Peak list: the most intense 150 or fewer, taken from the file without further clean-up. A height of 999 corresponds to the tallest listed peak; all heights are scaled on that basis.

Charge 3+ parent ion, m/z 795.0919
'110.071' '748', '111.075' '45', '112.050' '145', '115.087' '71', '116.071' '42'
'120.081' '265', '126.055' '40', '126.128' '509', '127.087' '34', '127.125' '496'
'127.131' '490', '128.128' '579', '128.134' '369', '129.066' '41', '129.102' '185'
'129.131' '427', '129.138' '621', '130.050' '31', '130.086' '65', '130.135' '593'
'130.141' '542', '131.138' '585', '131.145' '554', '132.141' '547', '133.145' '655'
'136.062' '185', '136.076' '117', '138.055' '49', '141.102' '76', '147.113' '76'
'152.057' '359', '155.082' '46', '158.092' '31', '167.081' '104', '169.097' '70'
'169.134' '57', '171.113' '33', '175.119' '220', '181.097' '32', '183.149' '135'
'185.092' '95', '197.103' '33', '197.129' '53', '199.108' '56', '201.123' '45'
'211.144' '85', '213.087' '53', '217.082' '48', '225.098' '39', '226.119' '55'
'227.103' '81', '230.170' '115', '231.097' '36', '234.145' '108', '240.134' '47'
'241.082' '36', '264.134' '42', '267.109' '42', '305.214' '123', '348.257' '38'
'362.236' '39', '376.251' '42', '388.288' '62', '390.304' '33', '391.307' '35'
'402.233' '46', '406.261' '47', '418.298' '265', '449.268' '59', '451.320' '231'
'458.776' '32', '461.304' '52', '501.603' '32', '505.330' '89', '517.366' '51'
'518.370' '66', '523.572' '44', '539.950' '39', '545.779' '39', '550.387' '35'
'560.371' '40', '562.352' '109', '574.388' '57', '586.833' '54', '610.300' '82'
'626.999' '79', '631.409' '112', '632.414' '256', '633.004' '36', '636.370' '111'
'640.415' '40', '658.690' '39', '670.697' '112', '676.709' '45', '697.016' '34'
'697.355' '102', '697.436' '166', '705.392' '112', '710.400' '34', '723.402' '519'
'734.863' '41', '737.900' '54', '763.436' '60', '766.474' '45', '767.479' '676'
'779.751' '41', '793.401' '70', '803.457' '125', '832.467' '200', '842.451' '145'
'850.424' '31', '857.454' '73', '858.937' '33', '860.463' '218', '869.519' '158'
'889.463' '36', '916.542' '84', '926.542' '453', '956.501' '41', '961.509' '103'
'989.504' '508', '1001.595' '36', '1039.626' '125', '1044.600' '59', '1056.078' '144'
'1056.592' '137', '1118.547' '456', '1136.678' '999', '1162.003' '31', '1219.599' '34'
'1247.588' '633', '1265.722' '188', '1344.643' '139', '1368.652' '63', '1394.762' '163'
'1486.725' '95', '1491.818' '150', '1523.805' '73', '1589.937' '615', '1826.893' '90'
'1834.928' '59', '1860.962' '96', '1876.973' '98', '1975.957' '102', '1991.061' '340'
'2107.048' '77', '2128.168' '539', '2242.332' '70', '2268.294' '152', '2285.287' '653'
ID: (tmtpro)-ISMSHEEEPLGTAGPLALAR - 0.99
Formula: C97[13C]7H172N26[15N]2O33S
Theoretical neutral mass: 2382.2538 Da
Matched intensity: 60%
Bonds covered: 14 of 19
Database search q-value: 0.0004
Organism: Rattus norvegicus
Observed mass: 2382.254 Da
Residues whose order the peaks leave open: T12-A13, P15-A19
Identified fragments:
ion	m/z
y1	175.119
y6	640.415
y7	697.436
y9	869.519
y10	926.542
y11	1039.626
y12	1136.678
y13	1265.722
y14	1394.762
y15	1523.805
b1	418.298
b2	505.330
b3	636.370
b4	723.402
b5	860.463
b6	989.504
b7	1118.547
b8	1247.588
b9	1344.643
y1-NH3	158.092
b4-H2O	705.392
b5-H2O	842.451
a1	390.304
a5	832.467
a6	961.509
a8	1219.599
internal GP-CO	127.087
internal AG	129.066
internal GP	155.082
internal LG	171.113
internal PL-CO	183.149
internal SH-CO	197.103
internal EP-CO	199.108
internal PL	211.144
internal SH	225.098
internal AGP	226.119
internal EP	227.103
internal HE	267.109
immonium H	110.071
whole tag	305.214
reporter ion	126.128
reporter ion	127.125
reporter ion	127.131
reporter ion	128.128
reporter ion	128.134
reporter ion	129.131
reporter ion	129.138
reporter ion	130.135
reporter ion	130.141
reporter ion	131.138
reporter ion	131.145
reporter ion	132.141
reporter ion	133.145
immonium H iso1	111.075

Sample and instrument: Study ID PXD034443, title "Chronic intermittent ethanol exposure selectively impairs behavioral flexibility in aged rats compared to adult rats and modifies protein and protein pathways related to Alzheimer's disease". Sample organism: Rattus norvegicus. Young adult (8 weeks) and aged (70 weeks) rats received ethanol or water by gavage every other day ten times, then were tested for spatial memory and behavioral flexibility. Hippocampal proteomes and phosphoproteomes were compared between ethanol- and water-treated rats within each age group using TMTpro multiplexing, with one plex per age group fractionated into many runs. Protease for the digest: trypsin. MS instrument: Q Exactive HF.